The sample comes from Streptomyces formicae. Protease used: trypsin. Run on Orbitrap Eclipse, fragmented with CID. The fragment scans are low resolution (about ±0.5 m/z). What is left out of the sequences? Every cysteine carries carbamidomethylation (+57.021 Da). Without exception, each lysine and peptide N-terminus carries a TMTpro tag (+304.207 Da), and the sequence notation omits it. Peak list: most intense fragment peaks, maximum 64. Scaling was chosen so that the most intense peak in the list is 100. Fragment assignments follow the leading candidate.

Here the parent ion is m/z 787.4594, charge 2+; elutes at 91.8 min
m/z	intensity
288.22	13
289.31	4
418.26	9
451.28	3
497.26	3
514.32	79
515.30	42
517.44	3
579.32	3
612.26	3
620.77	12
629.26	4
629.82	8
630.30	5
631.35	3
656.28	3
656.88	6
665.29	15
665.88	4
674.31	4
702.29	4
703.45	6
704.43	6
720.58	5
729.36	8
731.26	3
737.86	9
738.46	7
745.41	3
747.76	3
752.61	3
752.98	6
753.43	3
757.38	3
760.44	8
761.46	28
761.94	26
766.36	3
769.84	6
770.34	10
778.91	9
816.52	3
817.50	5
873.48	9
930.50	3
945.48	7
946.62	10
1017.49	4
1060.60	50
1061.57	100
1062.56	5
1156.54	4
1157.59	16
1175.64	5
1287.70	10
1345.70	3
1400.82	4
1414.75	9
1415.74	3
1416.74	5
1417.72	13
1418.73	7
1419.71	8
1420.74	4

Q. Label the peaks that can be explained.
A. y2 = 288.22, y4 = 514.32, y5 = 629.26, y10 = 1156.54, b1 = 418.26, b4 = 703.45, b5 = 816.52, b6 = 945.48, b7 = 1060.60, b8 = 1157.59, y4-NH3 = 497.26, y5-NH3 = 612.26

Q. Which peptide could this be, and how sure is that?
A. ITALLEDPELR, 99%